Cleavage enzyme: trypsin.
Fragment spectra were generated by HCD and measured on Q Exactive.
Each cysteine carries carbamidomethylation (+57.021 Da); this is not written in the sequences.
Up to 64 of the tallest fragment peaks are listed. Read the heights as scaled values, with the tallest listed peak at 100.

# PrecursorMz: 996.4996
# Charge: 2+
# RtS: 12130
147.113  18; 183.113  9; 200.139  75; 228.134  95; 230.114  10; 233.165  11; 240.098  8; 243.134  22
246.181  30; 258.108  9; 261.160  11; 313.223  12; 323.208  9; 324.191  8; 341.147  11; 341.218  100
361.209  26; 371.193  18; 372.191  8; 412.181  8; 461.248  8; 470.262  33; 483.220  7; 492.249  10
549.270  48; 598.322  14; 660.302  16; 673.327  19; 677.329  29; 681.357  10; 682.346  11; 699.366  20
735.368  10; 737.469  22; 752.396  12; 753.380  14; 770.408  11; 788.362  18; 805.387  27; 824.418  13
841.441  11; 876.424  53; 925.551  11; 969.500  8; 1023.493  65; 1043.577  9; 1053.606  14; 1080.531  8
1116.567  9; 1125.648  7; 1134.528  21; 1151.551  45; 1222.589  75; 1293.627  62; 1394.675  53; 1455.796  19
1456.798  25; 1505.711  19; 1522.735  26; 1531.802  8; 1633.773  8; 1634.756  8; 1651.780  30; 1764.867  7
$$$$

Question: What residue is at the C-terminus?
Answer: It is lysine (K).

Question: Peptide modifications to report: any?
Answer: Nope.

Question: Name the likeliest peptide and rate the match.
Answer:
1. NLLEQTAAQFAQQGMDVK [confident]

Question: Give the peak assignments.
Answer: 147.113 (y1); 200.139 (a2); 228.134 (b2); 230.114 (int. QT); 240.098 (int. EQ-H2O); 243.134 (int. LE); 246.181 (y2); 258.108 (int. EQ); 313.223 (a3); 323.208 (b3-H2O); 324.191 (b3-NH3); 341.218 (b3); 361.209 (y3); 371.193 (int. LEQ); 372.191 (int. QTAA); 470.262 (b4); 492.249 (y4); 549.270 (y5); 598.322 (b5); 660.302 (y6-NH3); 677.329 (y6); 681.357 (b6-H2O); 682.346 (b6-NH3); 699.366 (b6); 752.396 (b7-H2O); 753.380 (b7-NH3); 770.408 (b7); 788.362 (y7-NH3); 805.387 (y7); 824.418 (b8-NH3); 841.441 (b8); 876.424 (y8); 969.500 (b9); 1023.493 (y9); 1116.567 (b10); 1134.528 (y10-NH3); 1151.551 (y10); 1222.589 (y11); 1293.627 (y12); 1394.675 (y13); 1505.711 (y14-NH3); 1522.735 (y14); 1633.773 (y15-H2O); 1634.756 (y15-NH3); 1651.780 (y15); 1764.867 (y16)
Probably co-isolated: LFLDKWDGQTQVVPSFAGASTPPVIVGR, 3+, precursor 995.87. Ions: 261.160 (b2); 737.469 (y7); 925.551 (y9); 1053.606 (y11); 1455.796 (y15)